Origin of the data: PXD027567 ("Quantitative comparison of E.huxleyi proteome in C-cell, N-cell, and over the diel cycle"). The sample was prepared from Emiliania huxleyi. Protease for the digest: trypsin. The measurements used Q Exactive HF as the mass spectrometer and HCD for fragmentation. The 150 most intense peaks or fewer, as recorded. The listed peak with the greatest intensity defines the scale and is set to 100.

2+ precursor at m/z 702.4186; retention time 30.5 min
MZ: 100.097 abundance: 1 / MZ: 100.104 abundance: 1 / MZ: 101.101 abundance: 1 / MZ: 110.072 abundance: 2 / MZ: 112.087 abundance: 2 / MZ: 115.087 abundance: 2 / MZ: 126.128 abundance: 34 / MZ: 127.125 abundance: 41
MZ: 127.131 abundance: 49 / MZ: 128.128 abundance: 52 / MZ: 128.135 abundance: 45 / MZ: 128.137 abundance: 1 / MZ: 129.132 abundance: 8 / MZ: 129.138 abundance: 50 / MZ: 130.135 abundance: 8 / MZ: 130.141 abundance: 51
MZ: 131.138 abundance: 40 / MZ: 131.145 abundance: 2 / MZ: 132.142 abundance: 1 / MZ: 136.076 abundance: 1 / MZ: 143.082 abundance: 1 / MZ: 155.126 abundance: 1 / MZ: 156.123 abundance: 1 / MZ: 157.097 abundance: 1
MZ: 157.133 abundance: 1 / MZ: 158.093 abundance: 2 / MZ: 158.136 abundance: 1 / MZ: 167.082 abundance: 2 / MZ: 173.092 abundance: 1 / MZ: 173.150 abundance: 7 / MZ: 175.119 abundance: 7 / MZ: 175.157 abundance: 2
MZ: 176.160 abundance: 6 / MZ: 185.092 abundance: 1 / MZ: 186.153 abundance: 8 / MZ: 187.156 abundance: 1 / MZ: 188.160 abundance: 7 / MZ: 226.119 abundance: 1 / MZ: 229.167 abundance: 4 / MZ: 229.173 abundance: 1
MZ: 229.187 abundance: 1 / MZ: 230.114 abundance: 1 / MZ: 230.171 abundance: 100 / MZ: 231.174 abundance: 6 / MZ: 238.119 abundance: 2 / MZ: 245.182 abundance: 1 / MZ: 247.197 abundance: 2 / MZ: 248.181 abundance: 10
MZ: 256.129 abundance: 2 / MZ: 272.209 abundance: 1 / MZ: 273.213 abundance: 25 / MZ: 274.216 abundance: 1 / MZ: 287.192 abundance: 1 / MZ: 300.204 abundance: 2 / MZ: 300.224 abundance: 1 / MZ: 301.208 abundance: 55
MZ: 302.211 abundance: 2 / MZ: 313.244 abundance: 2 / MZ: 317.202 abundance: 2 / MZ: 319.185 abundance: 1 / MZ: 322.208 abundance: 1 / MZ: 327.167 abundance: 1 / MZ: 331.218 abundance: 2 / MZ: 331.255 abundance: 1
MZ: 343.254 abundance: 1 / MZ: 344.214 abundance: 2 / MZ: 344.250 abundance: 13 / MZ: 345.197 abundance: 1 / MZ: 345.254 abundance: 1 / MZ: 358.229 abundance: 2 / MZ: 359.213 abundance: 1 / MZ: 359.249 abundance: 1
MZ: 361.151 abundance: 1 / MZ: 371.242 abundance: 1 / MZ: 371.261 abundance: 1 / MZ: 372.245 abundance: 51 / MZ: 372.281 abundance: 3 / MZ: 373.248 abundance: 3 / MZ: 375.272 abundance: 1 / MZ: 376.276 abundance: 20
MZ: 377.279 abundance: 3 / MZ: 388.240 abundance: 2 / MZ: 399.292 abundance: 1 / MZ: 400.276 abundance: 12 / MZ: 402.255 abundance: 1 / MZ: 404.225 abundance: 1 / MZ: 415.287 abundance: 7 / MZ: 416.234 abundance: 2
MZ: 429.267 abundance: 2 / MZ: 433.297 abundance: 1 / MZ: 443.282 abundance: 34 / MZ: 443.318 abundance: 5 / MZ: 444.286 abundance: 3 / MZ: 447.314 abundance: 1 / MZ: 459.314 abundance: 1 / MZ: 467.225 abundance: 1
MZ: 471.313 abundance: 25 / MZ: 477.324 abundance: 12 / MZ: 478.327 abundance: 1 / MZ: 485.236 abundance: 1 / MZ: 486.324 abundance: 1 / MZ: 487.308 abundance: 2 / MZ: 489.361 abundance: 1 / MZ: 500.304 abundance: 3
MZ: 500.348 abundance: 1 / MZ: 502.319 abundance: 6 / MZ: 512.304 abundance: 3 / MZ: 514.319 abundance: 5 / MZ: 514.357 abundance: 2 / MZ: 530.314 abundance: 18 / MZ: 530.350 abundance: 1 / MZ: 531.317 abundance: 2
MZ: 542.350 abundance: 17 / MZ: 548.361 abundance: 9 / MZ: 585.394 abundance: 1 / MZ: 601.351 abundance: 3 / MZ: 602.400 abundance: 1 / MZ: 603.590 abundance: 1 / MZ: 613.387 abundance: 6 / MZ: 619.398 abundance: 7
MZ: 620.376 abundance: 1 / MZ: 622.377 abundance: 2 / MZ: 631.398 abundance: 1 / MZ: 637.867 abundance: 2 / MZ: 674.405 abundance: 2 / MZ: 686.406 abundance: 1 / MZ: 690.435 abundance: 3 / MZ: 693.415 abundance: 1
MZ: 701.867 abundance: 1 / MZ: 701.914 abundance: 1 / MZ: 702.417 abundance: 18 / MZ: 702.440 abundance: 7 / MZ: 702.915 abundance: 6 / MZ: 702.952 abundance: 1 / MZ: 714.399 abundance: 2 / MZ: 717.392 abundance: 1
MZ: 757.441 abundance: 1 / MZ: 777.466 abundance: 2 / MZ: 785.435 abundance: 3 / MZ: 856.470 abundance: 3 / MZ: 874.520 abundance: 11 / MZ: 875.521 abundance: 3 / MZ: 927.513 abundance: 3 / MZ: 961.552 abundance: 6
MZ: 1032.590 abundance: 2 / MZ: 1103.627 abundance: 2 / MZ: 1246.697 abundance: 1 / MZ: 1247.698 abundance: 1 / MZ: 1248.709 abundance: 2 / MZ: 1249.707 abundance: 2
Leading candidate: [+229.1629]-AAASPSAAATK[+229.1629] [99%]
Formula: C55[13C]8H108N14[15N]2O19
Mass error: +2.9 ppm
Share of listed intensity explained: 80%
Backbone bonds with an ion: 10 of 10
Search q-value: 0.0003
Protein match: Uncharacterized protein (EMIHUDRAFT_210303, R1C2J9)
Position in protein: 116-126
Species: Emiliania huxleyi
Labelled peaks: internal AA-CO = 115.087, reporter = 126.128, reporter = 127.125, reporter = 127.131, reporter = 128.128, reporter = 128.135, reporter = 128.137, reporter = 129.132, reporter = 129.138, reporter = 130.135, reporter = 130.141, reporter = 131.138, reporter = 131.145, reporter M+1 = 132.142, internal AA = 143.082, internal SP-CO = 157.097, internal SP-H2O = 167.082, internal AT = 173.092, internal SP = 185.092, internal AAS = 230.114, tag ion = 230.171, tag ion M+1 = 231.174, internal ASP-H2O = 238.119, internal ASP = 256.129, a1 = 273.213, a1 M+1 = 274.216, b1 = 301.208, b1 M+1 = 302.211, internal AASP = 327.167, a2 = 344.250, a2 M+1 = 345.254, y1-NH3 = 359.249, b2 = 372.245, b2 M+1 = 373.248, y1 = 376.276, y1 M+1 = 377.279, a3 = 415.287, b3 = 443.282, b3 M+1 = 444.286, y2-H2O = 459.314, y2 = 477.324, y2 M+1 = 478.327, a4 = 502.319, b4-H2O = 512.304, b4 = 530.314, y3-H2O = 530.350, b4 M+1 = 531.317, y3 = 548.361, y4 = 619.398, a6 = 686.406, y5 = 690.435, p-H2O^2+ = 693.415, p^2+ = 702.417, p^2+ M+1 = 702.915, b6 = 714.399, a7 = 757.441, y6 = 777.466, b7 = 785.435, b8 = 856.470, y7 = 874.520, y7 M+1 = 875.521, b9 = 927.513, y8 = 961.552, y9 = 1032.590, y10 = 1103.627